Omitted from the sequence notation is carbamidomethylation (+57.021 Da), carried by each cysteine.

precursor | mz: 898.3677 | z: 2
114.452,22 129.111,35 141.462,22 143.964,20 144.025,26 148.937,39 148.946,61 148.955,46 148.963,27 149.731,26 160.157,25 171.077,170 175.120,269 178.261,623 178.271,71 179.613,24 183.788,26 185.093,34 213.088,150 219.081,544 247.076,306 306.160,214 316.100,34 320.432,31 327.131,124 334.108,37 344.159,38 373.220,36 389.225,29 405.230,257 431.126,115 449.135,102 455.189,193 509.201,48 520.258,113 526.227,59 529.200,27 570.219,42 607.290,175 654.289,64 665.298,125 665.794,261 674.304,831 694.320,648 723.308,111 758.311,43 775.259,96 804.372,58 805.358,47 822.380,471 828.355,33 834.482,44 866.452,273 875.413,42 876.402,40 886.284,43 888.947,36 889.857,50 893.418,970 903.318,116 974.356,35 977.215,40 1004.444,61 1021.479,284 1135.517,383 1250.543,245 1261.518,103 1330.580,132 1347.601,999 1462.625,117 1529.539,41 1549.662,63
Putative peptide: DMSDPDNQAQSSDVMR
Match probability: 99%
Theoretical neutral mass: 1794.7149 Da
Intensity explained: 81%
Protein match: GTPase HflX (hflX, Q2K8U5)
Residues: 290-305
Organism: Rhizobium etli
Observed mass: 1794.721 Da
Residues whose order the peaks leave open: D1-M2
Assignments: y1 (175.12); internal DP-CO (185.09); internal DP (213.09); a2 (219.08); b2 (247.08); y2 (306.16); b3-H2O (316.10); internal PDN (327.13); b3 (334.11); y3 (405.23); b4-H2O (431.13); b4 (449.14); internal PDNQ (455.19); y4 (520.26); internal PDNQA (526.23); y5 (607.29); internal PDNQAQ (654.29); y12-H2O++ (665.30); y12-NH3++ (665.79); y12++ (674.30); y6 (694.32); y13-NH3++ (723.31); b7 (775.26); y7-H2O (804.37); y7-NH3 (805.36); y7 (822.38); y8-H2O (875.41); b8-NH3 (886.28); prec-NH3++ (889.86); y8 (893.42); b8 (903.32); b9 (974.36); y9-NH3 (1004.44); y9 (1021.48); y10 (1135.52); y11 (1250.54); y12-NH3 (1330.58); y12 (1347.60); y13 (1462.63); y14 (1549.66)

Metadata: Sample origin: Rhizobium etli CFN 42. Sample conditions: strain: CFN42; material: bacteroids from root nodules; setting: symbiosis with Phaseolus vulgaris; time: 18 days post-inoculation. The peptides come from proteins digested with trypsin. Acquired on LTQ with HCD.